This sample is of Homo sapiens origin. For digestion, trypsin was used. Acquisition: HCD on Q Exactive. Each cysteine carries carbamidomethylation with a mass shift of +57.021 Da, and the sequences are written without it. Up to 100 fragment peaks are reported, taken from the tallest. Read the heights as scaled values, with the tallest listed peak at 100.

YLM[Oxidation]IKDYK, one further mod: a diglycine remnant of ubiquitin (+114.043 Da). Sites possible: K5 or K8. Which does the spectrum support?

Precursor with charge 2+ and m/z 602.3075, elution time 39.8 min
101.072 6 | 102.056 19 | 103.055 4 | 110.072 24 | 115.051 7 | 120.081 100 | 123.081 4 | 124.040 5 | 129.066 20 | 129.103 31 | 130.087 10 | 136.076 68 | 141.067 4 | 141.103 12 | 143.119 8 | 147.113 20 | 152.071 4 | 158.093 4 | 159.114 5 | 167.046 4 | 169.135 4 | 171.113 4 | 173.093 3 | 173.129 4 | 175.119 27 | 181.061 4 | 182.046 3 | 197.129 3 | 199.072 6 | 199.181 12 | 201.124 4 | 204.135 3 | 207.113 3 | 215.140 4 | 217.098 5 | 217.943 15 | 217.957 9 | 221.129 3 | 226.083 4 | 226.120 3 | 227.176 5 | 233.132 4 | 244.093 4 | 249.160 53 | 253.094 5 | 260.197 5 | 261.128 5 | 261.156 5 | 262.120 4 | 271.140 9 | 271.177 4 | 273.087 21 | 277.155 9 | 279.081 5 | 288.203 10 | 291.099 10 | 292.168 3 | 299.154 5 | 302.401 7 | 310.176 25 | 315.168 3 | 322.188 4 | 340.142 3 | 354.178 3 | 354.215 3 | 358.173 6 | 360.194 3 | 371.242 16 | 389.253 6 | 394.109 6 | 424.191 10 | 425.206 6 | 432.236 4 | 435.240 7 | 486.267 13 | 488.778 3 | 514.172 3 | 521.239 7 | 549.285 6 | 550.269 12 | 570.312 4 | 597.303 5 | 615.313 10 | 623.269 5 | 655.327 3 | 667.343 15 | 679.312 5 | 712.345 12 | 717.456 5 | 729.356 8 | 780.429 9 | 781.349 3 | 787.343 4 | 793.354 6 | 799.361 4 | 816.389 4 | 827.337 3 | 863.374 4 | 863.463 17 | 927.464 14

The location is K5: YLM[Oxidation]IK[GG]DYK. On the basis of y1 at 147.113, y2 at 310.176 and y3 at 425.206, the site that fits is K5, not K8.

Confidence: high
Matched peaks:
m/z 129.10: y1-H2O
m/z 130.09: y1-NH3
m/z 136.08: imm Y
m/z 147.11: y1
m/z 249.16: a2
m/z 277.16: b2
m/z 292.17: y2-H2O
m/z 310.18: y2
m/z 360.19: b3-CH4SO
m/z 424.19: b3
m/z 425.21: y3
m/z 521.24: int K[GG]DY
m/z 570.31: p-CH4SO++
m/z 667.34: y4
m/z 780.43: y5
m/z 863.46: y6-CH4SO
m/z 927.46: y6